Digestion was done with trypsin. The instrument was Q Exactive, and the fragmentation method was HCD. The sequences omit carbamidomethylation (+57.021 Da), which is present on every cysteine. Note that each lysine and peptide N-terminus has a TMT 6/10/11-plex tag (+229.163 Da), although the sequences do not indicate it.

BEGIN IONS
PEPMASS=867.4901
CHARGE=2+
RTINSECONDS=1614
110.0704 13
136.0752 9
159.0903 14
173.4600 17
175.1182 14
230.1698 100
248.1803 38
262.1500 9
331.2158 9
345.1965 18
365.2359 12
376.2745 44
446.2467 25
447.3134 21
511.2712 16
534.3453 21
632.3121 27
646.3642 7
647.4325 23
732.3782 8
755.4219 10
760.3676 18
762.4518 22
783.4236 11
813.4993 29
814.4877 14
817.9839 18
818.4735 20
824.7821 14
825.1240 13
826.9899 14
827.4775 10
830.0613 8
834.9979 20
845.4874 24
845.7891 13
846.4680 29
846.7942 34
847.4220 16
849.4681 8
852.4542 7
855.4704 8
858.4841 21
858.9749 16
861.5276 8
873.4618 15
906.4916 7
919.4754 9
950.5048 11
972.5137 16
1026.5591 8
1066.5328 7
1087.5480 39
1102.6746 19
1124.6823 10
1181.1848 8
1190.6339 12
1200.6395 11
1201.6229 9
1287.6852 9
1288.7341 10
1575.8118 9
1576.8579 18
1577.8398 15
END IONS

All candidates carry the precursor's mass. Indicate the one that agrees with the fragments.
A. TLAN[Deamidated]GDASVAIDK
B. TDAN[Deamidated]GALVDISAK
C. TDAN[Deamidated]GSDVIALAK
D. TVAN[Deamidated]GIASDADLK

B, TDAN[Deamidated]GALVDISAK. The counts of b and y ions that match are 4 for A, 17 for B, 8 for C and 2 for D.

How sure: 0.98
Assignments: y1 376.2745, y2 447.3134, y3 534.3453, y4 647.4325, y5 762.4518, y6 861.5276, y9 1102.6746, y11 1288.7341, b1 331.2158, b2 446.2467, b4 632.3121, b6 760.3676, b7 873.4618, b8 972.5137, b9 1087.5480, b10 1200.6395, b11 1287.6852, a6 732.3782, prec-H2O(2+) 858.4841, prec-NH3(2+) 858.9749, cleaved tag 230.1698